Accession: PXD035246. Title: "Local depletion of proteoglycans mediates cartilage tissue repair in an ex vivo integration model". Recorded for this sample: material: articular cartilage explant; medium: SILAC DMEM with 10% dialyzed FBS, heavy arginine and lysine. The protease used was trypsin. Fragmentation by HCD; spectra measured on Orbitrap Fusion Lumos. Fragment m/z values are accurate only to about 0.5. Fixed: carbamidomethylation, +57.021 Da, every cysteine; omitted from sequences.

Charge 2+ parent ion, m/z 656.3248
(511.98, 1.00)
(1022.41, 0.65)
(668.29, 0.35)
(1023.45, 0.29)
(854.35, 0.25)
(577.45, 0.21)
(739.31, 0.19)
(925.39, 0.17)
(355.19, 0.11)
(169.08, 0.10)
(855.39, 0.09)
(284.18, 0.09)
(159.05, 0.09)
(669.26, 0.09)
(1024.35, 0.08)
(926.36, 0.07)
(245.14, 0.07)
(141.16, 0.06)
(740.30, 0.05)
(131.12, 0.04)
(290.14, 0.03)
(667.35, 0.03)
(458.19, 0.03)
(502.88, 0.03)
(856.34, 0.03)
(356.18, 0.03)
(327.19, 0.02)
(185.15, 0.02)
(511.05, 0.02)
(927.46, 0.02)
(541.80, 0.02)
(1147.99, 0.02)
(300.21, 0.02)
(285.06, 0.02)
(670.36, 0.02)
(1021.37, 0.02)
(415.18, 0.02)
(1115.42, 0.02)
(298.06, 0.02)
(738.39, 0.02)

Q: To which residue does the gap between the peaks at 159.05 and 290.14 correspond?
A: Subtraction gives 131.09, which matches the residue mass of methionine (M) (131.04).

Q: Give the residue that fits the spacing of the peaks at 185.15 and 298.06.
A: The spacing of 112.91 matches leucine or isoleucine (L/I), whose residue mass is 113.08.

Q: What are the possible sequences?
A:
1. SAMPADAPLCLR[Label:13C(6)15N(4)] (0.99)

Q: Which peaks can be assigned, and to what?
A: 511.98: y9++, 1022.41: y9+, 668.29: y5+, 1023.45: y9+ isotope, 854.35: y7+ or b9+, 577.45: y10++, 739.31: y6+, 925.39: y8+, 159.05: b2+, 669.26: y5+ isotope, 926.36: y8+ isotope, 740.30: y6+ isotope, 131.12: a2+, 290.14: b3+, 502.88: y9-H2O++, 185.15: y1+, 298.06: y2+

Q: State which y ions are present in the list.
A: y1, y2, y5, y6, y8, y9 and y10.

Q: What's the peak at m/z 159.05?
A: Ion: b2+. m/z: 159.05. Corresponds to the first 2 residues (SA), charge 1+.

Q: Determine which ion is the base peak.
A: m/z 511.98 = y9++; the last 9 residues (PADAPLCLR), charge 2+.